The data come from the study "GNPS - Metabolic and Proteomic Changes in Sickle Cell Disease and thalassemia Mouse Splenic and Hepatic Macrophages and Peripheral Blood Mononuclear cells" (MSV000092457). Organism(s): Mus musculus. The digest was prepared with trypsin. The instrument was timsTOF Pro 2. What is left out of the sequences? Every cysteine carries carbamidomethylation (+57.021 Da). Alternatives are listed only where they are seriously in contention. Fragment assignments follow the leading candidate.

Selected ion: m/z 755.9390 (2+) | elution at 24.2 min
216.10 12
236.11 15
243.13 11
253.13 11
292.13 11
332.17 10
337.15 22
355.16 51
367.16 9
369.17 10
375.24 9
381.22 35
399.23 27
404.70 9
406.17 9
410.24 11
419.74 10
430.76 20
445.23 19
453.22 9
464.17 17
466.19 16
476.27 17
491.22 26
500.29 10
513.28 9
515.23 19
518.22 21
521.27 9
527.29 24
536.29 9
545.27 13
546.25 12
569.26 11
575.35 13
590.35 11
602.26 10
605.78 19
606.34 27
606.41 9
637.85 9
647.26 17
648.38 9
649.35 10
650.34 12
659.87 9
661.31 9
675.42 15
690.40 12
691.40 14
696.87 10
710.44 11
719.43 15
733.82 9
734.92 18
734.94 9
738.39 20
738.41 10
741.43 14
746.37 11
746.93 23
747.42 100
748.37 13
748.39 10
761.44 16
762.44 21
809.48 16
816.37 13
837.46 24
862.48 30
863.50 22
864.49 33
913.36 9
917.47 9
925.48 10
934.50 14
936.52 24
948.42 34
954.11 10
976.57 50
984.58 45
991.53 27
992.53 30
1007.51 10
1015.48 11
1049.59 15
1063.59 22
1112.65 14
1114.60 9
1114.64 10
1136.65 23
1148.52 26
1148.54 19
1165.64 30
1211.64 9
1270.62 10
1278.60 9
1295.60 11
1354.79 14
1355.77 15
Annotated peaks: [(337.15, "internal-EQP-18"), (355.16, "internal-EQP"), (375.24, "y(3)"), (381.22, "b(3)-18"), (399.23, "b(3)"), (410.24, "b(7)-18^2+"), (445.23, "y(4)-17"), (527.29, "b(4)"), (575.35, "y(5)"), (606.34, "b(5)-18"), (659.87, "b(12)-18^2+"), (738.39, "b(6)"), (746.93, "parent-18^2+"), (747.42, "parent-17^2+"), (837.46, "b(7)"), (936.52, "b(8)"), (984.58, "y(9)"), (1049.59, "b(9)"), (1112.65, "y(10)"), (1136.65, "b(10)"), (1354.79, "y(12)")]
Leading candidate: RLEQPNVVISLSR (confidence 99%)
Mods: none; Intensity explained: 32%; Cleavages seen: 8 of 12; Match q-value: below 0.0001; Observed mass: 1509.863 Da; Residues whose order the peaks leave open: L2-E3, P5-N6, L11-R13